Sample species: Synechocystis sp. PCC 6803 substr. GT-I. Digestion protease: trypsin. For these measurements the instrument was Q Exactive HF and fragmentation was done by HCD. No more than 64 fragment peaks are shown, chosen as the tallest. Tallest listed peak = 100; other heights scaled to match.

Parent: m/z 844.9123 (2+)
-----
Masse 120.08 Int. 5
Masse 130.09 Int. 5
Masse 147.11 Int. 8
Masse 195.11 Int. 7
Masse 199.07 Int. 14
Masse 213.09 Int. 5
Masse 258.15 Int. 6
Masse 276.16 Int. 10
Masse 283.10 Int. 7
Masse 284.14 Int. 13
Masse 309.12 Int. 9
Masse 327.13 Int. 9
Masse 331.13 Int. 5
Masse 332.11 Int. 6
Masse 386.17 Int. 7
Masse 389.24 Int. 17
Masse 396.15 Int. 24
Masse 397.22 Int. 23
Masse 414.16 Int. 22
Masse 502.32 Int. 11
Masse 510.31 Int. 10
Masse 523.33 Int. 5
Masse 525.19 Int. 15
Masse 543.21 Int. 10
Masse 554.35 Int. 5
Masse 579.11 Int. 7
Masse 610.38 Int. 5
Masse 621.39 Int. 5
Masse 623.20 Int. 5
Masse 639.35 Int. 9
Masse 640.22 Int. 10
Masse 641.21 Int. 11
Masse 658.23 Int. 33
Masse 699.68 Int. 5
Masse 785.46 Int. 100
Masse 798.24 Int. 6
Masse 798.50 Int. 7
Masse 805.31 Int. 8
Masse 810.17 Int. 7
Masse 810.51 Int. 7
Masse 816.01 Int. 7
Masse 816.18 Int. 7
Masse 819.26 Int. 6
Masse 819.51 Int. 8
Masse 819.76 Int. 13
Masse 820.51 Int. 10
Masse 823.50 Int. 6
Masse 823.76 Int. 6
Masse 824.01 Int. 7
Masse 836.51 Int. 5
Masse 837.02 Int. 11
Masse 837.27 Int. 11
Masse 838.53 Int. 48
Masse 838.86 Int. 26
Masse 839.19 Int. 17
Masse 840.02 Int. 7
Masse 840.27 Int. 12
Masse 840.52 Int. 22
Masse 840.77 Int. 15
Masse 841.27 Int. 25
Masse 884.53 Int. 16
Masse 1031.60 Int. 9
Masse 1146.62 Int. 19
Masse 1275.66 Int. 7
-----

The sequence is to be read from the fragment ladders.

The precursor is at m/z 844.9123, its charge is 2+, and its neutral mass is 1687.810 Da.

From a start of water plus a proton (19.018), the y ions read from the C-terminal end:
y1 147.11: +128.09 = K
y2 276.16: +129.05 = E
y3 389.24: +113.08 = L/I
y4 502.32: +113.08 = L/I
y6 785.46: +283.14 = a gap that fits P + W (order open)
y7 884.53: +99.07 = V
y8 1031.60: +147.07 = F
y9 1146.62: +115.02 = D
y10 1275.66: +129.04 = E
Last y ion to whole peptide (MH+): 413.16 = residues left unassigned

Reading the b ions from the N-terminus, with a proton (1.007) as the start:
b2 213.09: +212.08 = a gap that fits D + P (order open)
b3 327.13: +114.04 = N
b4 414.16: +87.03 = S
b5 543.21: +129.05 = E
b6 658.23: +115.02 = D
b7 805.31: +147.08 = F

Putting the steps together: <212.08>NSEDFV<283.14>LLEK. This is not a full sequence. Mass does not tell L from I, so L stands for either.

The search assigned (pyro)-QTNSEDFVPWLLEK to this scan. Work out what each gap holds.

(pyro)-QT accounts for the 212.08 gap (calc. 212.080).
PW accounts for the 283.14 gap (calc. 283.132).
Its calculated mass is 1687.809 Da, and the precursor gives 1687.810.

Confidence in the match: confident
Peak annotations: 147.11 y(1), 276.16 y(2), 389.24 y(3), 502.32 y(4), 785.46 y(6), 884.53 y(7), 1031.60 y(8), 1146.62 y(9), 1275.66 y(10), 213.09 b(2), 327.13 b(3), 414.16 b(4), 543.21 b(5), 658.23 b(6), 805.31 b(7), 130.09 y(1)-17, 258.15 y(2)-18, 309.12 b(3)-18, 396.15 b(4)-18, 525.19 b(5)-18, 640.22 b(6)-18, 641.21 b(6)-17, 386.17 a(4), 284.14 PW internal, 332.11 SED internal, 397.22 PWL internal, 510.31 PWLL internal, 639.35 PWLLE internal, 120.08 imm(F)